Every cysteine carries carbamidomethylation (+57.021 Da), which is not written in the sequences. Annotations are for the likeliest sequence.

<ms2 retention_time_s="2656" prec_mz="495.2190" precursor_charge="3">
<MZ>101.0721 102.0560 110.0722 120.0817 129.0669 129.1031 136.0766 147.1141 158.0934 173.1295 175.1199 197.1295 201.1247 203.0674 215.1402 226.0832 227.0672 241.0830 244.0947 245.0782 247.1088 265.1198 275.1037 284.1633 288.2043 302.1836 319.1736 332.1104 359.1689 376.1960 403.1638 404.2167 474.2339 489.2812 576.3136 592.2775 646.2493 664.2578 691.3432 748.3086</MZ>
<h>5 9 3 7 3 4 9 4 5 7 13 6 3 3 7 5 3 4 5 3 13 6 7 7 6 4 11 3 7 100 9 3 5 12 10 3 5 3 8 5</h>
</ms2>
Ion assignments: {"y1+": 175.12, "y3+": 319.17, "y4+": 376.20, "y5+": 489.28, "y6+": 576.31, "y7+": 691.34, "b5+": 664.26, "y1-NH3+": 158.09, "y4-NH3+": 359.17, "b2-H2O+": 275.10, "b3-H2O+": 403.16, "b5-H2O+": 646.25, "a1+": 102.06, "a2+": 265.12, "internal SL-CO": 173.13, "internal SL": 201.12, "internal DS": 203.07, "internal NE-H2O": 226.08, "internal ED-H2O": 227.07, "internal NE": 244.09, "internal ED": 245.08, "internal EDS": 332.11, "immonium Q": 101.07, "immonium Y": 136.08}
Assignment: EYQNEEDSLGGSR
Conf.: almost certain
Also possible: none found
Chemical formula: C59H90N18O27
Matched intensity: 75%
Protein match: 2-methoxy-6-polyprenyl-1,4-benzoquinol methylase, mitochondrial (COQ5, Q5HYK3)
Position in protein: 154-166
Protein's organism: Homo sapiens
Residues the ladder does not order: E1-E5, G11-S12

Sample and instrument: Sample source (organism): Homo sapiens. Sample conditions: method: Q Exactive, LC-MS/MS. Digested with trypsin. Fragmentation: HCD.